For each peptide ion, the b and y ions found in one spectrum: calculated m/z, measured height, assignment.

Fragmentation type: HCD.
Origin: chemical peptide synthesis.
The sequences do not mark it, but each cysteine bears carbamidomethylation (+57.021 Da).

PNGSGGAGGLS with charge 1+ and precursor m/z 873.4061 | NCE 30
212.1030 19 b2
219.1339 9 y2
269.1244 25 b3
333.1768 15 y4
356.1565 43 b4
404.2140 15 y5
461.2354 30 y6
470.1994 23 b6
518.2569 66 y7
541.2365 100 b7
598.2579 38 b8
605.2889 21 y8
655.2794 49 b9
662.3104 15 y9
768.3635 74 b10

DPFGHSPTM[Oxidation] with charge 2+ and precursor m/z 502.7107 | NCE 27
166.0532 100 y1
213.0870 29 b2
267.1009 16 y2
360.1554 10 b3
364.1537 31 y3
369.6639 2 b7 2+
396.6709 15 y7 2+
417.1768 3 b4
420.1878 7 b8 2+
445.1973 56 y8 2+
451.1857 17 y4
554.2358 12 b5
588.2446 4 y5
641.2678 23 b6
645.2661 45 y6
738.3206 4 b7
792.3345 56 y7
839.3682 44 b8
889.3873 2 y8

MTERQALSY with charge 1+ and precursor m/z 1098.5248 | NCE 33
233.0954 7 b2
362.1380 9 b3
382.1973 4 y3
518.2391 100 b4
581.2930 7 y5
646.2977 20 b5
717.3348 15 b6
737.3940 76 y6
830.4189 26 b7
866.4366 7 y7
917.4509 37 b8
967.4843 4 y8

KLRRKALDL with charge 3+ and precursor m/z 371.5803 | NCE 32
132.1019 25 y1
247.1288 6 y2
277.6979 3 b4 2+
341.7454 6 b5 2+
377.2639 10 b6 2+
398.2874 1 b3
433.8060 15 b7 2+
436.2773 2 y7 2+
491.3195 100 b8 2+
492.8193 3 y8 2+
554.3885 3 b4
753.5206 1 b6